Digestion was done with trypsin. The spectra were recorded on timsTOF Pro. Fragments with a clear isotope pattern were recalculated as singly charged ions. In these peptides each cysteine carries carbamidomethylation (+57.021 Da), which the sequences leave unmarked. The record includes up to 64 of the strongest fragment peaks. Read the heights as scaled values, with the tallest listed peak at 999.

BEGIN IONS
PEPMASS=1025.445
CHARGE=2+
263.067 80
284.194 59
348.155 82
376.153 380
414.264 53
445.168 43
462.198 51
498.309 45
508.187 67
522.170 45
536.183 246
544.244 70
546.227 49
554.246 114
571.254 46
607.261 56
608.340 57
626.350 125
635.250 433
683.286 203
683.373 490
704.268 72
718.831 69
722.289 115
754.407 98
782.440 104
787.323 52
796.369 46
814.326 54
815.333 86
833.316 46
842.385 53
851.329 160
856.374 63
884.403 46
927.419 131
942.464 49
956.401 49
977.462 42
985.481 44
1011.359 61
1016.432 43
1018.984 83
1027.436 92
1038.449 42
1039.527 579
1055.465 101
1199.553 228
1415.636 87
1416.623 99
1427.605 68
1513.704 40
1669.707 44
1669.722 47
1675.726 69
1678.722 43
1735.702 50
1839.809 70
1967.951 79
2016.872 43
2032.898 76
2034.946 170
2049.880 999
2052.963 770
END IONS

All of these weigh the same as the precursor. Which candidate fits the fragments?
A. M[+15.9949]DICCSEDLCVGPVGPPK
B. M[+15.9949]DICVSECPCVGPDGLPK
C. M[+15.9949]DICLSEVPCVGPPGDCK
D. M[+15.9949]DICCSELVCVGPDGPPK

The answer is B.

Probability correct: 99%
Matched peaks: 263.067: b2; 348.155: a3; 376.153: b3; 414.264: y4; 508.187: a4; 536.183: b4; 571.254: b5-CH4SO; 607.261: a5; 608.340: y6-H2O; 626.350: y6; 635.250: b5; 683.373: y7; 704.268: b6-H2O; 722.289: b6; 782.440: y8; 787.323: b7-CH4SO; 833.316: b7-H2O; 851.329: b7; 942.464: y9; 1011.359: b8; 1016.432: precursor-H2O 2+; 1039.527: y10; 1199.553: y11; 1415.636: y13; 2049.880: precursor